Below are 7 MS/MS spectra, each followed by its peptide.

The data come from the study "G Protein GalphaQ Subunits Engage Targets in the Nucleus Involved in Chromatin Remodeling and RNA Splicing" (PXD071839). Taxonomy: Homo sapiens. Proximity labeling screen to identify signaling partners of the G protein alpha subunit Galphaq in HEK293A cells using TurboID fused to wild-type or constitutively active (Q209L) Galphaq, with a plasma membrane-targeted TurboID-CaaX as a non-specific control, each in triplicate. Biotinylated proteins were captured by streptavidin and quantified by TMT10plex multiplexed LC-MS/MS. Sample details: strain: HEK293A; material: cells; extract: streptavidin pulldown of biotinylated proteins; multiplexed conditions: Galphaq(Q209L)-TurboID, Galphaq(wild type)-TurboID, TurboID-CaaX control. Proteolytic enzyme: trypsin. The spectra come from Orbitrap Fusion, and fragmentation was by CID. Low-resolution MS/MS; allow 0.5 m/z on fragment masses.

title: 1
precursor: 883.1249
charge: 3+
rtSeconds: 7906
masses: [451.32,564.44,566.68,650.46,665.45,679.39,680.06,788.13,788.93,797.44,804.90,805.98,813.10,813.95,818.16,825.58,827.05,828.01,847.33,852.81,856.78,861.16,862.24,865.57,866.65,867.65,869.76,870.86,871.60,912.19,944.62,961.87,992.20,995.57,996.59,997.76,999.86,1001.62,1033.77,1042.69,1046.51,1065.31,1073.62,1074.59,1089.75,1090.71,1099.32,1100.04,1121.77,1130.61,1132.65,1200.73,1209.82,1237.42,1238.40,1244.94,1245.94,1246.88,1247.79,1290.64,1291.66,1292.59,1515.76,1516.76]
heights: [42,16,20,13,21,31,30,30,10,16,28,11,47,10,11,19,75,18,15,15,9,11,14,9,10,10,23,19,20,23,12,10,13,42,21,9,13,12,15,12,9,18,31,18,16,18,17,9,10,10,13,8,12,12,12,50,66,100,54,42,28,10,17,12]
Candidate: [TMTpro]-TLMFFEGC[Carbamidomethyl]PQHLGC[Carbamidomethyl]TIK[TMTpro] (confidence 99%)
Elemental formula: C106[13C]14H189N25[15N]4O31S3
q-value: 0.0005
Protein's organism: Homo sapiens
Fragment annotation: 451.32 (y1+ +K[TMTpro]); 564.44 (y2+ +I); 665.45 (y3+ +T); 825.58 (y4+ +C[Carbamidomethyl]); 995.57 (y6+ +LG); 1132.65 (y7+ +H); 679.39 (y9++ +PQ); 788.13 (y11++ +GC[Carbamidomethyl]); 1065.31 (y15++); 1121.77 (y16++ +L); 650.46 (b3+ +[TMTpro]-TLM); 797.44 (b4+ +F); 944.62 (b5+ +F); 1073.62 (b6+ +E); 1130.61 (b7+ +G); 1290.64 (b8+ +C[Carbamidomethyl]); 1515.76 (b10+ +PQ); 827.05 (b11++ +H); 912.19 (b13++ +LG); 992.20 (b14++ +C[Carbamidomethyl]); 1042.69 (b15++ +T); 1099.32 (b16++ +I); 996.59 (y6+ iso1); 1074.59 (b6+ iso1); 1291.66 (b8+ iso1); 1516.76 (b10+ iso1)

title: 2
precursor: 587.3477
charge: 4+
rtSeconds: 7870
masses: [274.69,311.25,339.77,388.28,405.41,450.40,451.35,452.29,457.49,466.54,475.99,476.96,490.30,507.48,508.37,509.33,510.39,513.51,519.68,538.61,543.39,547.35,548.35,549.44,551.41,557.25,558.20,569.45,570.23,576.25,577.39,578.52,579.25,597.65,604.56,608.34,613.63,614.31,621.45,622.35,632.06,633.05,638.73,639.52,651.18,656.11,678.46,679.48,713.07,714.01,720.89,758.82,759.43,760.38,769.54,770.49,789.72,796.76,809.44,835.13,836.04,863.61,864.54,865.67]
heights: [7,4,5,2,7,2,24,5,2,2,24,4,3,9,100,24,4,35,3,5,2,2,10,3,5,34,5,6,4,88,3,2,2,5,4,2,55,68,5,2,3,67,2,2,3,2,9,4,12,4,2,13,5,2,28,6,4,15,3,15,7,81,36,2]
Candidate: [TMTpro]-DVK[TMTpro]PDNFLMGLGK[TMTpro] (confidence 99%)
Elemental formula: C88[13C]21H179N19[15N]6O28S
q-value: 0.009
Fragment annotation: 451.35 (y1+ +K[TMTpro]); 508.37 (y2+ +G); 621.45 (y3+ +L); 678.46 (y4+ +G); 809.44 (y5+ +M); 713.07 (b7++); 769.54 (b8++ +L); 835.13 (b9++ +M); 863.61 (b10++ +G); 452.29 (y1+ iso1); 509.33 (y2+ iso1); 622.35 (y3+ iso1); 679.48 (y4+ iso1)

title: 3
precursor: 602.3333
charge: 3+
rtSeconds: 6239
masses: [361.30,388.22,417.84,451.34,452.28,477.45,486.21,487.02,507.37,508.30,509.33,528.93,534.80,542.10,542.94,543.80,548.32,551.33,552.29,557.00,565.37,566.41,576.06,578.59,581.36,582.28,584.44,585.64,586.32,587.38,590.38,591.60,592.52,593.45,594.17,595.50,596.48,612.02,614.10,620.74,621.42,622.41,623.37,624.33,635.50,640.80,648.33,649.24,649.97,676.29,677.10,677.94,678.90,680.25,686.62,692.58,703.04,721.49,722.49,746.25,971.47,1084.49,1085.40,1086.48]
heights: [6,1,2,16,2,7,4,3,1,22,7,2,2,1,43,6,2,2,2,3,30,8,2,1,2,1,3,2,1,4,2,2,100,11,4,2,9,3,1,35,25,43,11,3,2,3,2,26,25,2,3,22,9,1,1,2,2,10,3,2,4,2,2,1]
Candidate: [TMTpro]-GFSC[Carbamidomethyl]GSAIVGGGK[TMTpro] (confidence 99%)
Elemental formula: C66[13C]14H131N17[15N]4O23S
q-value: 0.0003
Protein's organism: Homo sapiens
Fragment annotation: 451.34 (y1+ +K[TMTpro]); 508.30 (y2+ +G); 565.37 (y3+ +G); 622.41 (y4+ +G); 721.49 (y5+ +V); 361.30 (y5++); 417.84 (y6++ +I); 971.47 (b7+); 486.21 (b7++); 1084.49 (b8+ +I); 542.94 (b8++); 592.52 (b9++ +V); 620.74 (b10++ +G); 677.94 (b12++ +GG); 649.24 (b11++ or y11++); 452.28 (y1+ iso1); 566.41 (y3+ iso1); 623.37 (y4+ iso1); 1085.40 (b8+ iso1)

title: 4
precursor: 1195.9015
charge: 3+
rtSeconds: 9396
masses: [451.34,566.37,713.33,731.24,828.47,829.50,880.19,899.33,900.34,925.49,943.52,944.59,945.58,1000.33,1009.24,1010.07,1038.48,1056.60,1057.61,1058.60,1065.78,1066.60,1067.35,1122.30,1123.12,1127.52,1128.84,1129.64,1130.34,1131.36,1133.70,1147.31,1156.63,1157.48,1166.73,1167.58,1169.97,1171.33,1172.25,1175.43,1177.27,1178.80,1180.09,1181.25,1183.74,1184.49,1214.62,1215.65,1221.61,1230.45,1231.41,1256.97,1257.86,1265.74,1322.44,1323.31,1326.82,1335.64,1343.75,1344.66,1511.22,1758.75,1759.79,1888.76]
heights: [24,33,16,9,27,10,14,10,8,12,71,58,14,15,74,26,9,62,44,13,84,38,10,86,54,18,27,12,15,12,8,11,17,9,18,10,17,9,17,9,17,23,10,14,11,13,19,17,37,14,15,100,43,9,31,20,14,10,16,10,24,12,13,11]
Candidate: [Acetyl]-AAAEEGC[Carbamidomethyl]SVGAEADRELEELLESALDDFDK[TMTpro] (confidence 99%)
Elemental formula: C144[13C]7H238N36[15N]2O60S
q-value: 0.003
Protein's organism: Homo sapiens
Fragment annotation: 451.34 (y1+ +K[TMTpro]); 566.37 (y2+ +D); 828.47 (y4+ +DF); 943.52 (y5+ +D); 1056.60 (y6+ +L); 1127.52 (y7+ +A); 1214.62 (y8+ +S); 1343.75 (y9+ +E); 1171.33 (y17++); 1335.64 (y21++); 731.24 (b7+); 1758.75 (b17+); 880.19 (b17++); 1009.24 (b19++ +EE); 1065.78 (b20++ +L); 1122.30 (b21++ +L); 1230.45 (b23++ +ES); 1265.74 (b24++ +A); 1322.44 (b25++ +L); 925.49 (y5-H2O+); 1038.48 (y6-H2O+); 899.33 (b9-H2O+); 713.33 (y3+ or b7-H2O+); 829.50 (y4+ iso1); 1057.61 (y6+ iso1); 1215.65 (y8+ iso1); 1344.66 (y9+ iso1); 1759.79 (b17+ iso1)

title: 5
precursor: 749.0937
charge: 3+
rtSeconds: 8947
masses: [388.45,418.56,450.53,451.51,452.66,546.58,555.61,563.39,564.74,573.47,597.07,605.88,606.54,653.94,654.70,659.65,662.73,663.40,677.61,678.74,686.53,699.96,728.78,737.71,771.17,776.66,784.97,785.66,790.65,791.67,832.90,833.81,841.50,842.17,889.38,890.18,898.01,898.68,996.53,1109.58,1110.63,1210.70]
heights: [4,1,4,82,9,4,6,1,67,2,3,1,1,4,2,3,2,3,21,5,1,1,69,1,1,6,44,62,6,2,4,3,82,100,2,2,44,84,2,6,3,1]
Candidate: [TMTpro]-LSDFNDITNMLLLK[TMTpro] (confidence 99%)
Elemental formula: C89[13C]14H171N19[15N]4O29S
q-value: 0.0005
Protein's organism: Homo sapiens
Fragment annotation: 451.51 (y1+ +K[TMTpro]); 564.74 (y2+ +L); 677.61 (y3+ +L); 790.65 (y4+ +L); 1109.58 (b7+); 555.61 (b7++); 1210.70 (b8+ +T); 728.78 (b10++ +NM); 784.97 (b11++ +L); 841.50 (b12++ +L); 898.01 (b13++ +L); 659.65 (y3-H2O+); 597.07 (b8-H2O++); 653.94 (b9-H2O++); 452.66 (y1+ iso1); 678.74 (y3+ iso1); 791.67 (y4+ iso1); 1110.63 (b7+ iso1)

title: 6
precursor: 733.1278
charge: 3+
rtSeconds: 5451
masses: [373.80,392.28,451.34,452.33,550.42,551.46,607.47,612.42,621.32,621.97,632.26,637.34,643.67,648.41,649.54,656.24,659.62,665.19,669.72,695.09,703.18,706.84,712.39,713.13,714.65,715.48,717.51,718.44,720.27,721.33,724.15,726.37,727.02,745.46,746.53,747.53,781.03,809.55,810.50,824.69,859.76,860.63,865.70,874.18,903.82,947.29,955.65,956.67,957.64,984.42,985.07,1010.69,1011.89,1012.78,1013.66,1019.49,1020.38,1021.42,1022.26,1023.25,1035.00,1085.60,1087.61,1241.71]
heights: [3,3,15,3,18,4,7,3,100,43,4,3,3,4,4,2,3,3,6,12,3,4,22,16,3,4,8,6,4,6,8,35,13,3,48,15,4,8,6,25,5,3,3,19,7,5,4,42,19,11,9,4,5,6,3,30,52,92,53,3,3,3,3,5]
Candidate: [TMTpro]-SSGTTAK[TMTpro]PLPVVK[TMTpro] (confidence 99%)
Elemental formula: C81[13C]21H176N18[15N]6O27
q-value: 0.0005
Protein's organism: Homo sapiens
Fragment annotation: 451.34 (y1+ +K[TMTpro]); 550.42 (y2+ +V); 746.53 (y4+ +PV); 373.80 (y4++); 859.76 (y5+ +L); 956.67 (y6+ +P); 695.09 (y7++ +K[TMTpro]); 781.03 (y9++ +TA); 903.82 (y12++ +SGT); 392.28 (b1+ +[TMTpro]-S); 637.34 (b4+ +SGT); 809.55 (b6+ +TA); 1241.71 (b7+ +K[TMTpro]); 621.32 (b7++); 726.37 (b9++ +PL); 824.69 (b11++ +PV); 874.18 (b12++ +V); 452.33 (y1+ iso1); 551.46 (y2+ iso1); 747.53 (y4+ iso1); 860.63 (y5+ iso1); 957.64 (y6+ iso1)

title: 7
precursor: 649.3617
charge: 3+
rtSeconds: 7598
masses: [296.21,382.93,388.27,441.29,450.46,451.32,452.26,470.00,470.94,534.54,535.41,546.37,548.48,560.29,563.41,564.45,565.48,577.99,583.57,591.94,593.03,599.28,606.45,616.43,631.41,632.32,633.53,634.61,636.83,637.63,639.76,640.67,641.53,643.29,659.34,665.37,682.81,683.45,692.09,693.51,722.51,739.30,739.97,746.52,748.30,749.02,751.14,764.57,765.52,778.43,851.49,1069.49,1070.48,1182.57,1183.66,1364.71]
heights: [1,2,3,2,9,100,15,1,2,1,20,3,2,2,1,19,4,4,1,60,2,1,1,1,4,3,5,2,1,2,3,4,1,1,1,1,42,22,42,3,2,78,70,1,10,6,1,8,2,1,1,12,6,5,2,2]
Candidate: [TMTpro]-NNYDEEIISLK[TMTpro] (confidence 90%)
Elemental formula: C74[13C]14H142N16[15N]4O28
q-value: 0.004
Protein's organism: Homo sapiens
Fragment annotation: 451.32 (y1+ +K[TMTpro]); 564.45 (y2+ +L); 470.94 (b5++); 1069.49 (b6+ +E); 535.41 (b6++); 1182.57 (b7+ +I); 591.94 (b7++); 692.09 (b9++ +IS); 748.30 (b10++ +L); 546.37 (y2-H2O+); 633.53 (y3-H2O+); 682.81 (b9-H2O++); 739.30 (b10-H2O++); 452.26 (y1+ iso1); 565.48 (y2+ iso1); 634.61 (y3-H2O+ iso1); 1070.48 (b6+ iso1); 1183.66 (b7+ iso1)